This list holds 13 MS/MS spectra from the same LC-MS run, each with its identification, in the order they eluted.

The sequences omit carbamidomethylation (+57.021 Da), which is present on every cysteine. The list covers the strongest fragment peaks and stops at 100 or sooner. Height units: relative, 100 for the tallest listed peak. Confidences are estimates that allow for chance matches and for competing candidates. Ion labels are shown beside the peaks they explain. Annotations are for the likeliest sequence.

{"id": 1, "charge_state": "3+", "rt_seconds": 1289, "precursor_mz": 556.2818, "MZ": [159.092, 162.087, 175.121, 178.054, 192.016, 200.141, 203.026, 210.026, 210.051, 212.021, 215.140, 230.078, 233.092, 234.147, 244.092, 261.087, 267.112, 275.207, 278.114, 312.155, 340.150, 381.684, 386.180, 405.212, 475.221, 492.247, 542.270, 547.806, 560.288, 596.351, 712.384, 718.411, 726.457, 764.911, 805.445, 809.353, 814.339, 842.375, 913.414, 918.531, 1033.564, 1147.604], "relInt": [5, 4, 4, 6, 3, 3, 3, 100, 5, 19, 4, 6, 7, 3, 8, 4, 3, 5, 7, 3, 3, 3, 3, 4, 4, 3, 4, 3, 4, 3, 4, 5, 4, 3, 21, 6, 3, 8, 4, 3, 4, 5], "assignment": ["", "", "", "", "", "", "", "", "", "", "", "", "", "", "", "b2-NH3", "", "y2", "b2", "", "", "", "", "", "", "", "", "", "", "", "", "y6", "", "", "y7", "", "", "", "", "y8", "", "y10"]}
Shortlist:
1. YNEIDNISNESIKK	90%

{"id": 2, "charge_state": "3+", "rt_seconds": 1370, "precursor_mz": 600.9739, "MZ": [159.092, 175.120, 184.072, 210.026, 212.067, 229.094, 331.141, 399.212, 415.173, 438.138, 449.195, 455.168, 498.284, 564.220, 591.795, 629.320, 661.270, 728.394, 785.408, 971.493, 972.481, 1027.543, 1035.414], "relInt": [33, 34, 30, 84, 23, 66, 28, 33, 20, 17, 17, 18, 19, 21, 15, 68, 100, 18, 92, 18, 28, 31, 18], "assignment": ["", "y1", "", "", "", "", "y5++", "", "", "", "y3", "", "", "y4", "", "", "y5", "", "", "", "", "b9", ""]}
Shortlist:
1. TENRVIVTNLPDNCR	90%
Likely also present: NNWGVMVSHR [z=2] - b2 at 229.09, y3 at 399.21, b3 at 415.17, y5 at 629.32, y6 at 728.39, y7 at 785.41, y8 at 971.49

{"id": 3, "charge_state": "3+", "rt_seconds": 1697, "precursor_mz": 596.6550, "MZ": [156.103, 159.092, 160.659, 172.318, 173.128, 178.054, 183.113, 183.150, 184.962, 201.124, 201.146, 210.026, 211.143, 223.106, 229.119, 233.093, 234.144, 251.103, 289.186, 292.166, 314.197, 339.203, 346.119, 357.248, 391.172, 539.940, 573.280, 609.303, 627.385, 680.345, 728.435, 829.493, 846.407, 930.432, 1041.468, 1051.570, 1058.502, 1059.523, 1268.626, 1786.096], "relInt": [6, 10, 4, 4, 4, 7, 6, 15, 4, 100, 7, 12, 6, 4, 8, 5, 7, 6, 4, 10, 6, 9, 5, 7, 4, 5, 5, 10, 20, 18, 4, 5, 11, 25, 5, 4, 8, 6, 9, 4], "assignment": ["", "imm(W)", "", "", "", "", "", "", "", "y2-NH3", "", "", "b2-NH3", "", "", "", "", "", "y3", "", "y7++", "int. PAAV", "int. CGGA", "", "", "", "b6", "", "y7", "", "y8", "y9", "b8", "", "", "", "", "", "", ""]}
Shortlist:
1. KVCGGAWSLTTPAAVAAK	90%
Likely also present: DIYKPIQSYANNFSK [z=3] - b2 at 229.12, y2 at 234.14, y5 at 609.30, y6 at 680.35, y8 at 930.43, y9 at 1058.50

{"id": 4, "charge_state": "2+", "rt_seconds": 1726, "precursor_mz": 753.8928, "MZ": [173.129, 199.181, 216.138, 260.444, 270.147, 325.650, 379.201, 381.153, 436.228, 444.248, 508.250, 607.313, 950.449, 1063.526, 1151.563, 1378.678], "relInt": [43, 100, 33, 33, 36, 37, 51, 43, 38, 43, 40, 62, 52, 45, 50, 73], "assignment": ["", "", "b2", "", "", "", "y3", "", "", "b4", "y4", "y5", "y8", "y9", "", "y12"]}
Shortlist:
1. KSLDLEVDVETMK	99%

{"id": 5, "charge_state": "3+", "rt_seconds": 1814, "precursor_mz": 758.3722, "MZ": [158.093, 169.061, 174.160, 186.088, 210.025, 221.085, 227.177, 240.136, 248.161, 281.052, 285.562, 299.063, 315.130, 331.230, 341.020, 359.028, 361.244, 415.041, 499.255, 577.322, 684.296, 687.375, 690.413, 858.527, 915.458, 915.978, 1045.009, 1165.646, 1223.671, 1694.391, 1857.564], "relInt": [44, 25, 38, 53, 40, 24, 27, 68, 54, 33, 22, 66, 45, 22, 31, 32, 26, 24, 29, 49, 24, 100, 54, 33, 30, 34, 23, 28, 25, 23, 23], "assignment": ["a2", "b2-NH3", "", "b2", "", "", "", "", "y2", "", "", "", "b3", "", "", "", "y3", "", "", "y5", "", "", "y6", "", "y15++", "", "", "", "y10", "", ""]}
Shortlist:
1. NAEESYNNKEQYILSEITK	90%

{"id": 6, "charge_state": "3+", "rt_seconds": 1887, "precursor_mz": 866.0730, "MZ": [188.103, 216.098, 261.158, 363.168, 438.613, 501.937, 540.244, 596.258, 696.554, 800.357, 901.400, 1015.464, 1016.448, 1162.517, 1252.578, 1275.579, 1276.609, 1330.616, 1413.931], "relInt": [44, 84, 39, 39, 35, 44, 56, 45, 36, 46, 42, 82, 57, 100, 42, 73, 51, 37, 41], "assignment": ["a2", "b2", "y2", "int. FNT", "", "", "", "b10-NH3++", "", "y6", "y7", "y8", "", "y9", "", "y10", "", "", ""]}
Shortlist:
1. NTYDNKENTQIIFNTFNYDNK	90%

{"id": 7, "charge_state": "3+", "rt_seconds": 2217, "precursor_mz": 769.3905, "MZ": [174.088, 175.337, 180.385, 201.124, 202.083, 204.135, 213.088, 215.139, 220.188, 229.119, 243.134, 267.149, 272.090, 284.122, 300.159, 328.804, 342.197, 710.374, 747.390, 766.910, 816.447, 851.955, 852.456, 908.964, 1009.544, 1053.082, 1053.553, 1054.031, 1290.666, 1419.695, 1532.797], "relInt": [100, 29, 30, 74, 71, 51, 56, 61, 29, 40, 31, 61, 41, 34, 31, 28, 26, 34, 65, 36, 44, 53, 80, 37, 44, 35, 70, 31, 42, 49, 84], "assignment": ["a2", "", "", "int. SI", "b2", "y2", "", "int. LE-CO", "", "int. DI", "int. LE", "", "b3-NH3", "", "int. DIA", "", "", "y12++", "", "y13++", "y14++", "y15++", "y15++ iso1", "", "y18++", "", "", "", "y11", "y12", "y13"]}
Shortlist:
1. NSSSDIAVLEECEKVLQSIGK	90%

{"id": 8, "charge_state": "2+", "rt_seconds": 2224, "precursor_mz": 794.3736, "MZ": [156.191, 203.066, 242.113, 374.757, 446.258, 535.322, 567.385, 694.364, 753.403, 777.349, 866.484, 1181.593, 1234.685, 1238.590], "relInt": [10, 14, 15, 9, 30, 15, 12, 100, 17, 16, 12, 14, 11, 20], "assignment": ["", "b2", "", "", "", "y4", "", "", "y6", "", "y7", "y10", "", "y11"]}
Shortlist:
1. SDFGGEELSMFLQK	90%

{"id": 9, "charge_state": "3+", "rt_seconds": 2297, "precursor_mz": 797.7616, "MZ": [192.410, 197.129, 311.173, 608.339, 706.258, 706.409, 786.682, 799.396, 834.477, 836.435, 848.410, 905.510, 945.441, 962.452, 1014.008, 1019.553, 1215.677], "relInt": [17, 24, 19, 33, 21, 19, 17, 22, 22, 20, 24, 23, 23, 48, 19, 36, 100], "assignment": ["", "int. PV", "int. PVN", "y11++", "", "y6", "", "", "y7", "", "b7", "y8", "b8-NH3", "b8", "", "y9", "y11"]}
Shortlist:
1. NEKLESFNLTPVNAQFIDAIK	90%

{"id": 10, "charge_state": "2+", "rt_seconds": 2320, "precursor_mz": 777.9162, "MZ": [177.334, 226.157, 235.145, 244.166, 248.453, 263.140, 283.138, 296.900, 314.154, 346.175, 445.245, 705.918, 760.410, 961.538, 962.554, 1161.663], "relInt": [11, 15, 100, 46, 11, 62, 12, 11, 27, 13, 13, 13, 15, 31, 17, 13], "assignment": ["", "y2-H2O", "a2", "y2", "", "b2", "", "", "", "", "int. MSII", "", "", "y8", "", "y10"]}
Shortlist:
1. YVMSIIYDVNIPK	90%

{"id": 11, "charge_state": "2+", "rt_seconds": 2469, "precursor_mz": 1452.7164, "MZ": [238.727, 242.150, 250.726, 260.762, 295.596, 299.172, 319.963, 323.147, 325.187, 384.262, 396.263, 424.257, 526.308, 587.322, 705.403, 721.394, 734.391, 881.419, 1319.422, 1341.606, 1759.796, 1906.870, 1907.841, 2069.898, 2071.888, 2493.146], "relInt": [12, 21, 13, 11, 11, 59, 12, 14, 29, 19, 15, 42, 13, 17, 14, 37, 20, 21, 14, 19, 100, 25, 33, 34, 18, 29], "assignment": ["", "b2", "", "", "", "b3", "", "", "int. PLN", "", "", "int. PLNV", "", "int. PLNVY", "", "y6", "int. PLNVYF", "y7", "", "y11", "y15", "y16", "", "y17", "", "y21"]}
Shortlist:
1. LQGIPLNVYFPYSATEETCPYNISK	90%

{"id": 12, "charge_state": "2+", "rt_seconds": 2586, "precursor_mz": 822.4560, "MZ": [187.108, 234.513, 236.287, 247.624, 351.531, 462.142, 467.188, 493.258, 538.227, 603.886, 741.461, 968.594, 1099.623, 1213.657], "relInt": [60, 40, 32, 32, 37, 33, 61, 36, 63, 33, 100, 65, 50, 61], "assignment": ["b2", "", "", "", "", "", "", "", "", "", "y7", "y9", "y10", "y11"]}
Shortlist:
1. SVMLNMNLPAALLTR	90%

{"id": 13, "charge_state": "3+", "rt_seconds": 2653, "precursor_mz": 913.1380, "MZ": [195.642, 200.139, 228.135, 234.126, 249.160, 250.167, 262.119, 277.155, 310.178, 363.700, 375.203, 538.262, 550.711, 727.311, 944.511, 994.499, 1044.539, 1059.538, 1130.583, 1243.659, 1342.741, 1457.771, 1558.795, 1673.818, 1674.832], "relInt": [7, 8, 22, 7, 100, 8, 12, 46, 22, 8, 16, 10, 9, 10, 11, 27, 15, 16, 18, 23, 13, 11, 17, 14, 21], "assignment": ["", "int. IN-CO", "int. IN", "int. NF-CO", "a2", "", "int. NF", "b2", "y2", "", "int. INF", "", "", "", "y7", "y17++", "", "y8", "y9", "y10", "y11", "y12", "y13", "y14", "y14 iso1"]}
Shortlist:
1. YIINFVSNLDTDVLADTKEYIYK	99%

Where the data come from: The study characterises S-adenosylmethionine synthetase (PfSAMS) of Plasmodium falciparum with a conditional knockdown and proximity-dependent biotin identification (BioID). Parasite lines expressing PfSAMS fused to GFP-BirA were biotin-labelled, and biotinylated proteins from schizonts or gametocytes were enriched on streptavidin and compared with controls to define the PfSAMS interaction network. The sample: organism: Plasmodium falciparum; strain: NF54; extract: streptavidin pull-down of biotinylated proteins; method: nanoLC-MS/MS Orbitrap Exploris 480 DDA positive mode. Protein cleavage by trypsin. Precursor fragmentation: HCD.